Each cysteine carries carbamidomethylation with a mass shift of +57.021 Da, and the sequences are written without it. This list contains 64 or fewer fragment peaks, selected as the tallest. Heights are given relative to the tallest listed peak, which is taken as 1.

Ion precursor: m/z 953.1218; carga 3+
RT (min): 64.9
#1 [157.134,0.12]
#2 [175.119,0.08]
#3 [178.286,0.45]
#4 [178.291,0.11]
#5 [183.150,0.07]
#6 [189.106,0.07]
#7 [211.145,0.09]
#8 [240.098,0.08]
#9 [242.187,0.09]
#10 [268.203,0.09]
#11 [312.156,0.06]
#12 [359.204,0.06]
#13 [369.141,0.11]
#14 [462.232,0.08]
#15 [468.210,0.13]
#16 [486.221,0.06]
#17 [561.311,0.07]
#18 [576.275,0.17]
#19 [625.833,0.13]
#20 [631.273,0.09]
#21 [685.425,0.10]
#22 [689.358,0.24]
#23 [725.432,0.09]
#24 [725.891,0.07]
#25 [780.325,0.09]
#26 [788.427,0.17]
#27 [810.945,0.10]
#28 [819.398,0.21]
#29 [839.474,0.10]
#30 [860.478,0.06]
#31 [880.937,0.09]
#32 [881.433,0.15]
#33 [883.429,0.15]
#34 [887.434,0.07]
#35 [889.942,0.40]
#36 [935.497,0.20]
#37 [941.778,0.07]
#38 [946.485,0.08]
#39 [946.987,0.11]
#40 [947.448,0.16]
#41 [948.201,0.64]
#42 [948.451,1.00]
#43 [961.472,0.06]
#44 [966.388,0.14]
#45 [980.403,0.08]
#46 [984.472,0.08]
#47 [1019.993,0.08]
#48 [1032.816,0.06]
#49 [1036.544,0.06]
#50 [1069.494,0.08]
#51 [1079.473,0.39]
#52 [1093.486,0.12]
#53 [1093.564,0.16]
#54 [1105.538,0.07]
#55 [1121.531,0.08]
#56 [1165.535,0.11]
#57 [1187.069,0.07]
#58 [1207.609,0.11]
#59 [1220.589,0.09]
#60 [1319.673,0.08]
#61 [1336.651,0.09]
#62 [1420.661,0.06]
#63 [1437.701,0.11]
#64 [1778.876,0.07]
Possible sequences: no reliable match
Neutral mass: 2856.344 Da

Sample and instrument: Organism: Escherichia coli. The sample: fraction: peptide SEC fraction 6. Peptides were produced with trypsin as the protease. Tandem mass spectra were obtained on Orbitrap Fusion Lumos by means of HCD fragmentation.